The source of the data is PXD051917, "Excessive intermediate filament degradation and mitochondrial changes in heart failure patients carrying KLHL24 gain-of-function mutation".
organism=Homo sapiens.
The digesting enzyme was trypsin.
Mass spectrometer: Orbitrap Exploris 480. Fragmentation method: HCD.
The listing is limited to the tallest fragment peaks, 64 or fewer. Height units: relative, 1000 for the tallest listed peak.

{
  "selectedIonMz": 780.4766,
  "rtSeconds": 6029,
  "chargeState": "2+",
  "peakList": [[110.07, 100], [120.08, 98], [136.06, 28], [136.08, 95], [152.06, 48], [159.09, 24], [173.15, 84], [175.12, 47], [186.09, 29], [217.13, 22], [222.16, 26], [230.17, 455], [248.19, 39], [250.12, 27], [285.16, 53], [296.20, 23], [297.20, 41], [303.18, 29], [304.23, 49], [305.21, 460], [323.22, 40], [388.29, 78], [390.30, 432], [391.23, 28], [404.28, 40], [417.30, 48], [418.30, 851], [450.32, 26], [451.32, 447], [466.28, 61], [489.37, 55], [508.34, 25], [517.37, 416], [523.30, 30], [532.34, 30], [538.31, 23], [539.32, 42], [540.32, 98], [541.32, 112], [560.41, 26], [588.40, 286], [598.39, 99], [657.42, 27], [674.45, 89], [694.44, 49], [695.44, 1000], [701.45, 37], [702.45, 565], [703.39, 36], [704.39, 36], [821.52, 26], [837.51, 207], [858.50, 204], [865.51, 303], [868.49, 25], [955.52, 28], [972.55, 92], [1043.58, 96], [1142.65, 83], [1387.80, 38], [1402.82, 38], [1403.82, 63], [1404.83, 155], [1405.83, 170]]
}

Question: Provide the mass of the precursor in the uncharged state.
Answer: Evaluating 2 × (m/z − 1.00728) gives 1558.939 Da.

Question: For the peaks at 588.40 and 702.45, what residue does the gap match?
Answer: Subtraction gives 114.05, which matches the residue mass of asparagine (N) (114.04).

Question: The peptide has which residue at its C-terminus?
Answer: That is lysine (K).

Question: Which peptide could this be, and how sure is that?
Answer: (tmtpro)-IVANYPFK(tmtpro)
Certainty: 0.99
Lower-ranked matches: none

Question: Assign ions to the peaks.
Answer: Imm-F at 120.08, Imm-Y at 136.08, int AN at 186.09, int VAN at 285.16, cleaved tag at 305.21, a1 at 390.30, b1 at 418.30, y1 at 451.32, a2 at 489.37, b2 at 517.37, a3 at 560.41, b3 at 588.40, y2 at 598.39, a4 at 674.45, y3 at 695.44, b4 at 702.45, a5 at 837.51, y4 at 858.50, b5 at 865.51, y5-NH3 at 955.52, y5 at 972.55, y6 at 1043.58, y7 at 1142.65

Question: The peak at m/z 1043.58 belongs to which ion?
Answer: The peak at m/z 1043.58 belongs to y6, i.e. the last 6 residues (ANYPFK), charge 1+.

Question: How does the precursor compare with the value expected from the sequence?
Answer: With a calculated m/z of 780.4757, the error comes to +1.2 ppm.

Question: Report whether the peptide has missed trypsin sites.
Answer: None present.